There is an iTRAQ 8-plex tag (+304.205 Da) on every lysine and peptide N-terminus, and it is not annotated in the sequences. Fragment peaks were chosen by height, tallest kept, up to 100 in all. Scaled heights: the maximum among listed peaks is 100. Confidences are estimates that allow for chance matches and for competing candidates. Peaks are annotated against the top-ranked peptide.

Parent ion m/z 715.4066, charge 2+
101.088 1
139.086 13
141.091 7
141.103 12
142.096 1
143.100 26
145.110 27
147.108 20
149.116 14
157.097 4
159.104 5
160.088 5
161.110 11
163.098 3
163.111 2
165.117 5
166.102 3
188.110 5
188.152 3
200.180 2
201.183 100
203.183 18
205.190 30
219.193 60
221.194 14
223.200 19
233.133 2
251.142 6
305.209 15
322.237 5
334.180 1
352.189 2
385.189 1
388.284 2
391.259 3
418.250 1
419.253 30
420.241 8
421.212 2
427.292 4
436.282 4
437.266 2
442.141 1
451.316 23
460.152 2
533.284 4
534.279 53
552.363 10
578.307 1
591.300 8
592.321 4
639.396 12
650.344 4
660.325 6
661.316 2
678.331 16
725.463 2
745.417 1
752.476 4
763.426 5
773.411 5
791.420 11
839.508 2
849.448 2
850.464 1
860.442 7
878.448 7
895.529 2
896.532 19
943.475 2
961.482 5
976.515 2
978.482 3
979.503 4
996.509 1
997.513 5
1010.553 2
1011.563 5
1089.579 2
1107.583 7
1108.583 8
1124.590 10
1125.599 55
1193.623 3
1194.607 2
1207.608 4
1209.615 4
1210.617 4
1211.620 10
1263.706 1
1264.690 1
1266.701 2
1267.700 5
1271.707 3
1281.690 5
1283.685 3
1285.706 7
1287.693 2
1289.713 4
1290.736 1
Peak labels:
ion	m/z
y1	451.32
y2	552.36
y3	639.40
y4	752.48
y5	839.51
y6	896.53
y7	1011.56
b1	419.25
b2	534.28
b3	591.30
b4	678.33
b5	791.42
b6	878.45
b7	979.50
b4-H2O	660.33
b5-H2O	773.41
b6-H2O	860.44
b7-H2O	961.48
a1	391.26
a5	763.43
intact tag	305.21
Call: NDGSLSTK [confident]
Modifications: only the fixed ones
Elemental formula: C46[13C]14H104N16[15N]2O21
Calculated mass: 1428.8034 Da
Error: -3.3 ppm
Backbone bonds with an ion: 7 of 7
Source protein: Fascin (A0A3Q1GQQ5)
Measured neutral mass: 1428.799 Da
Order not shown by the fragments: none

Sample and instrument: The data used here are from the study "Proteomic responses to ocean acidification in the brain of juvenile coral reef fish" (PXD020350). Sample origin: Acanthochromis polyacanthus. Sample conditions: material: whole brain; time: juvenile, 5 weeks old; extract: protein, tryptic peptides, SCX fractionated; mixed channels: control and elevated CO2 (short-term, long-term, inter-generational) for sensitive and tolerant parental phenotypes. Proteolytic enzyme: trypsin. The peptides were measured on Q Exactive HF.